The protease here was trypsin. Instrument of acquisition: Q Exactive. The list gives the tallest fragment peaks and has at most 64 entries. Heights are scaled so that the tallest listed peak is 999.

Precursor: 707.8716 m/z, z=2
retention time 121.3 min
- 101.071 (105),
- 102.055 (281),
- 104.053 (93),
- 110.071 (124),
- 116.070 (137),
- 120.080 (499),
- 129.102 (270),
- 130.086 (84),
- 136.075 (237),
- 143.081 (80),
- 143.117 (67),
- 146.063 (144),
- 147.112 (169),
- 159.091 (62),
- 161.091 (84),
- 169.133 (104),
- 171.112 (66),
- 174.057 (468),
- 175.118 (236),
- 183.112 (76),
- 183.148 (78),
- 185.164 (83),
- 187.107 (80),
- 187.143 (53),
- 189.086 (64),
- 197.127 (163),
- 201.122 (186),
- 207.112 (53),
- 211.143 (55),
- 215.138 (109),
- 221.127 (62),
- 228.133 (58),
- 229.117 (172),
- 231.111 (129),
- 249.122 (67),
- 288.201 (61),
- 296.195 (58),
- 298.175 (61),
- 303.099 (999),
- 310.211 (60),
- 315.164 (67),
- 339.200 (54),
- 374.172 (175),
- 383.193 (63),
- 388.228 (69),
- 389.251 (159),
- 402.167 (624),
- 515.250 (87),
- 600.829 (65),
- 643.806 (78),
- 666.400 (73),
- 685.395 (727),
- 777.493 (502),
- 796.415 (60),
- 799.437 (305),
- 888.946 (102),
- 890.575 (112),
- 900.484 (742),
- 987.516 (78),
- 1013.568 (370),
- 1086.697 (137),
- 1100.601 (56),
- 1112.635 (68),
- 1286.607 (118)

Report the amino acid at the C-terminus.
R (arginine).

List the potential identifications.
[Acetyl]-MEVITNPTVNVR
ID confidence: secure
Other possibilities: none close

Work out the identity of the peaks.
102.055 [immonium E], 104.053 [immonium M], 146.063 [a1], 174.057 [b1], 175.118 [y1], 183.112 [int(TV-H2O)], 187.143 [int(IT-CO)], 197.127 [int(IT-H2O)], 201.122 [int(TV)], 215.138 [int(IT)], 229.117 [int(EV)], 298.175 [int(PTV)], 303.099 [b2], 315.164 [int(TVN)], 374.172 [a3], 388.228 [y3], 402.167 [b3], 515.250 [b4], 685.395 [y6], 799.437 [y7], 900.484 [y8], 1013.568 [y9], 1112.635 [y10]

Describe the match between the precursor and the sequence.
Error in ppm: 0.0 (calculated m/z 707.8716).

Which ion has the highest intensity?
The m/z 303.099 peak is b2, meaning the first 2 residues (ME), charge 1+.